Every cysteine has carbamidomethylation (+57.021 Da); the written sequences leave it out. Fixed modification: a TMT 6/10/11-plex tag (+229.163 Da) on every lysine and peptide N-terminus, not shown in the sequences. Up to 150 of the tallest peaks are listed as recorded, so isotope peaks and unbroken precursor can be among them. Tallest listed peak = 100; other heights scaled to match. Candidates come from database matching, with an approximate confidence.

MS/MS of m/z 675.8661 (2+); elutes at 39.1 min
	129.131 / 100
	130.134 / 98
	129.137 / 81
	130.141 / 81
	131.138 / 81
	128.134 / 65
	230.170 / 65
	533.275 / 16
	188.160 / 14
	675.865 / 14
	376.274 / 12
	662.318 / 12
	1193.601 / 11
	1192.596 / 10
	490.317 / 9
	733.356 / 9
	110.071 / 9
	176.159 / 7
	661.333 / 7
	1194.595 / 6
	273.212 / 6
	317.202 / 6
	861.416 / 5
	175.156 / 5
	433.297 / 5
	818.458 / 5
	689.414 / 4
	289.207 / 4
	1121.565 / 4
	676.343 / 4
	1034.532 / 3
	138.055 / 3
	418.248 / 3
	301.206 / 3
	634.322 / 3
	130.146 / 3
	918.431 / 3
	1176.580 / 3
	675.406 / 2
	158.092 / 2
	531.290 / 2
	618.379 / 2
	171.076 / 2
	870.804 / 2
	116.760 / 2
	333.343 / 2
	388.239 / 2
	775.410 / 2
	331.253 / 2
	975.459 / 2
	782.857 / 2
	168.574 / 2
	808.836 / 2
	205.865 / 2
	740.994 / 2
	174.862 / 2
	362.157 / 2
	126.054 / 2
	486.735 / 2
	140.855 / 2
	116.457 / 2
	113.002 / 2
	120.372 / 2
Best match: STDEAQGGK 0.99
Modified residues: only the fixed ones
Monoisotopic mass: 1349.7193 Da
Share of listed intensity explained: 83%
Bonds covered: 8 of 8
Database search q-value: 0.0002
Source protein: Adenomatous polyposis coli protein (APC, P25054)
Taxon: Homo sapiens
Fragment assignments:
ion	m/z
reporter ion	128.134
reporter ion	129.131
reporter ion	129.137
reporter ion	130.134
reporter ion	130.141
reporter ion	130.146
reporter ion	131.138
cleaved tag	230.170
a1	289.207
b1	317.202
y1	376.274
b2	418.248
y2	433.297
y3	490.317
b3	533.275
y4	618.379
a4	634.322
b4	662.318
parent++	675.865
y5	689.414
b5	733.356
y6	818.458
b6	861.416
b7	918.431
b8	975.459
y8	1034.532

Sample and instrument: This sample is of Homo sapiens origin. Sample details: strain: KKU-100; material: biliary tract cancer cells; extract: whole proteome. Digestion of the proteins employed trypsin. Acquisition was done on Q Exactive.